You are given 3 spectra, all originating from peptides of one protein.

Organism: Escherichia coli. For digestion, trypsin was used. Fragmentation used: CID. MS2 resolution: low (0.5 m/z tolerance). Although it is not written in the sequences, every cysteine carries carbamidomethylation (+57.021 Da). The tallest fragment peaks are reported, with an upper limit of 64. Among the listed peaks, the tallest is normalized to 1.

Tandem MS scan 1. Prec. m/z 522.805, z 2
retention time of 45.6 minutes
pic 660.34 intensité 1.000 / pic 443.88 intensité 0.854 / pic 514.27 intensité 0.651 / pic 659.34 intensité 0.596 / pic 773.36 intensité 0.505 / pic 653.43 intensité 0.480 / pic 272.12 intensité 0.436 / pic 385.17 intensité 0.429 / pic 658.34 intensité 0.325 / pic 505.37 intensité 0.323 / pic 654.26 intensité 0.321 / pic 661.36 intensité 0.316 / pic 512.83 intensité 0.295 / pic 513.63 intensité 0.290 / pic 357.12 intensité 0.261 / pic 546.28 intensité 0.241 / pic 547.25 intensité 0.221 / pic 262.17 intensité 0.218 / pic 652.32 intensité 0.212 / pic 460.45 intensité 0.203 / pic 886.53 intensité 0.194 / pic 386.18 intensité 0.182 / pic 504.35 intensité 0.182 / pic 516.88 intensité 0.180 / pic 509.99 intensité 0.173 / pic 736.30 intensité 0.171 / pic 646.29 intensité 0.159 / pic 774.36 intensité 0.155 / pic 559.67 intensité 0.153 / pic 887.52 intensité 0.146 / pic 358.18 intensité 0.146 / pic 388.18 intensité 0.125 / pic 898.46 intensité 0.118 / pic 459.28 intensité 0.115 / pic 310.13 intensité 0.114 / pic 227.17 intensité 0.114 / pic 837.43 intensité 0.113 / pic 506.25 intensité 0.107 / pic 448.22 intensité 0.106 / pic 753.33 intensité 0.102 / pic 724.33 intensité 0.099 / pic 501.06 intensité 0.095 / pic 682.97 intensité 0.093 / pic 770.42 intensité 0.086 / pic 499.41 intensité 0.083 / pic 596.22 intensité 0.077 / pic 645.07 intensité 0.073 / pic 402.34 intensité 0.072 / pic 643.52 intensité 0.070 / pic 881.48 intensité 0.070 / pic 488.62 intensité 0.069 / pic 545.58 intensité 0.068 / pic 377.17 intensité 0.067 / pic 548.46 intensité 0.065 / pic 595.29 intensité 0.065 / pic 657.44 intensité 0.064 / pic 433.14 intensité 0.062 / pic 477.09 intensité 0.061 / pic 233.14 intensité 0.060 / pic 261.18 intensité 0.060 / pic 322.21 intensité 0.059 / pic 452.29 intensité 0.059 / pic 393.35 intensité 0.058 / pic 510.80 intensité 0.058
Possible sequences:
  SALLNSALQK 99%
Labelled peaks: 272.12 b(3); 357.12 a(4); 385.17 b(4); 388.18 y(3); 443.88 y(8)^2; 459.28 y(4); 546.28 y(5); 657.44 b(7); 660.34 y(6); 661.36 y(6) isotope; 753.33 b(8)-NH3; 770.42 b(8); 773.36 y(7); 774.36 y(7) isotope; 881.48 b(9)-NH3; 886.53 y(8); 898.46 b(9)

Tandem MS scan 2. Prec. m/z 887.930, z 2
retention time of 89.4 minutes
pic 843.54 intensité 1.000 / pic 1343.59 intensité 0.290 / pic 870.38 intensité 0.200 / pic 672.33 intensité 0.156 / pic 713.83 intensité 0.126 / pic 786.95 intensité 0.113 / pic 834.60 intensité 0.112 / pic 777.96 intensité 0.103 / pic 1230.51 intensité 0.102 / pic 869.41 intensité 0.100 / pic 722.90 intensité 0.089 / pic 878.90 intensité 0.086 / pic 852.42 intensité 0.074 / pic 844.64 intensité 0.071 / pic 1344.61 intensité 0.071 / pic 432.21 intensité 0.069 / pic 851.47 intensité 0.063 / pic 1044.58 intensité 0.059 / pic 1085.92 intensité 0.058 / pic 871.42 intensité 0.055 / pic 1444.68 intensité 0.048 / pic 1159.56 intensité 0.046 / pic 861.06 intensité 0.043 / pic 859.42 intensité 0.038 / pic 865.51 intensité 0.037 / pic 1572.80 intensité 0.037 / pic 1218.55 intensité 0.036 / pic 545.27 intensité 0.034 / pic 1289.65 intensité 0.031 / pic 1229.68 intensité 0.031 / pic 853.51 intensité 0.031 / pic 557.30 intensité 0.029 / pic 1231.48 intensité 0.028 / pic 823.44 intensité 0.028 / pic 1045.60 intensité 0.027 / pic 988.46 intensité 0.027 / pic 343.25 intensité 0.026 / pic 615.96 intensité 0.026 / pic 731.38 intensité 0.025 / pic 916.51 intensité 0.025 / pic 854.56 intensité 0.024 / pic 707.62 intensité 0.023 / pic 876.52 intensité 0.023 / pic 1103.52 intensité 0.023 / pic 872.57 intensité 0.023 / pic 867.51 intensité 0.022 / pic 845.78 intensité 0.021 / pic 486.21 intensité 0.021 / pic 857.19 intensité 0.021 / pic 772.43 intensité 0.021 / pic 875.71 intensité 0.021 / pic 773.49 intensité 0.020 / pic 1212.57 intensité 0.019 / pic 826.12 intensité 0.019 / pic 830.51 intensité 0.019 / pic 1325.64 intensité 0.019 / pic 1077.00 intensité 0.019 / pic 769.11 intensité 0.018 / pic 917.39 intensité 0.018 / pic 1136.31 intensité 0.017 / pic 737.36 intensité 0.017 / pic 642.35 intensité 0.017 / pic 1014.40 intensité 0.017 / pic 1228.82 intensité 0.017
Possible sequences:
  VLCIADDEQDALTQLA 99%
Labelled peaks: 432.21 y(4); 486.21 b(4); 545.27 y(5); 557.30 b(5); 672.33 b(6); 731.38 y(7); 843.54 b(15)^2; 859.42 y(8); 878.90 precursor-H2O^2; 916.51 b(8); 917.39 b(8) isotope; 988.46 y(9); 1044.58 b(9); 1045.60 b(9) isotope; 1103.52 y(10); 1159.56 b(10); 1212.57 b(11)-H2O; 1218.55 y(11); 1230.51 b(11); 1231.48 b(11) isotope; 1289.65 y(12); 1325.64 b(12)-H2O; 1343.59 b(12); 1344.61 b(12) isotope; 1444.68 b(13); 1572.80 b(14)

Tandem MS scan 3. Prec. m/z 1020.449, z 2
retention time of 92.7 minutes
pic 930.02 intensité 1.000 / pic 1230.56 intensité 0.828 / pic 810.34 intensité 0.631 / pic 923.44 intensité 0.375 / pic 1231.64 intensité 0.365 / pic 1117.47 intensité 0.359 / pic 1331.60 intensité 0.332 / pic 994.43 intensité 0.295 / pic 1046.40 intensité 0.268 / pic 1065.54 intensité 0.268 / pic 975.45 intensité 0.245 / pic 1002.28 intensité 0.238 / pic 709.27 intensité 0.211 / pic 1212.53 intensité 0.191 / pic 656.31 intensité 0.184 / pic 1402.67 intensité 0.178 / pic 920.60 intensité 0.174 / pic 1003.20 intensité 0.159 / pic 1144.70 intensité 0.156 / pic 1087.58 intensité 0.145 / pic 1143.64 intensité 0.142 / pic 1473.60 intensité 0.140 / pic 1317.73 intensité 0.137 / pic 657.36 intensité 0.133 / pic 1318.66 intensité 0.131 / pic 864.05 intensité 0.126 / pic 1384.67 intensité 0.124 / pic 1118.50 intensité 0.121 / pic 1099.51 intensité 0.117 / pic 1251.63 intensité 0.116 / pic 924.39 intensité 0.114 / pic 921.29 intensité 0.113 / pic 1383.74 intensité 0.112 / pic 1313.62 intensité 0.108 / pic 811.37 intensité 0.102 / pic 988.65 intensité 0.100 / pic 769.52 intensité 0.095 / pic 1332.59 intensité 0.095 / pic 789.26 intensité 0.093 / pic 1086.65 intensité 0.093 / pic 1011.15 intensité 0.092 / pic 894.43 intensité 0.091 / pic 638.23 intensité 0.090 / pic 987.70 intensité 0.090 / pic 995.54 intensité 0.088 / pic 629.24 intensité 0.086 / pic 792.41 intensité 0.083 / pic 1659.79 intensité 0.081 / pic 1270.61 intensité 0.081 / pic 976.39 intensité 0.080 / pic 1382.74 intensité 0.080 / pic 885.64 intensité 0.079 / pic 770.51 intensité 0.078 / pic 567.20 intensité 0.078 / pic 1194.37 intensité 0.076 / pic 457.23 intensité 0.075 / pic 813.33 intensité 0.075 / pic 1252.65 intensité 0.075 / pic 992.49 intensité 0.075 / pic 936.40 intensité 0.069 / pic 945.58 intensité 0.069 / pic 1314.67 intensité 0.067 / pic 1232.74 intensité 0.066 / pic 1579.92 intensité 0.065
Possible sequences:
  YSYDM[Oxidation]LGEAALTAADAQAY 99%
Labelled peaks: 567.20 y(5); 638.23 y(6); 709.27 y(7); 789.26 b(6); 792.41 y(8)-H2O; 810.34 y(8); 811.37 y(8) isotope; 923.44 y(9); 924.39 y(9) isotope; 975.45 b(8); 976.39 b(8) isotope; 994.43 y(10); 995.54 y(10) isotope; 1046.40 b(9); 1065.54 y(11); 1099.51 b(10)-H2O; 1117.47 b(10); 1118.50 b(10) isotope; 1212.53 b(11)-H2O; 1230.56 b(11); 1231.64 b(11) isotope; 1251.63 y(13); 1252.65 y(13) isotope; 1313.62 b(12)-H2O; 1314.67 b(12)-H2O isotope; 1331.60 b(12); 1332.59 b(12) isotope; 1384.67 b(13)-H2O; 1402.67 b(13); 1473.60 b(14); 1659.79 b(16)

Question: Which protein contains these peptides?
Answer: Bifunctional protein PutA (putA, P09546).

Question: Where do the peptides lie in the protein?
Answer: YSYDMLGEAALTAADAQAY (282-300), SALLNSALQK (635-644), VLCIADDEQDALTQLA (1193-1208).

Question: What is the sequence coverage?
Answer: Covered: 45 of 1320 residues = 3%.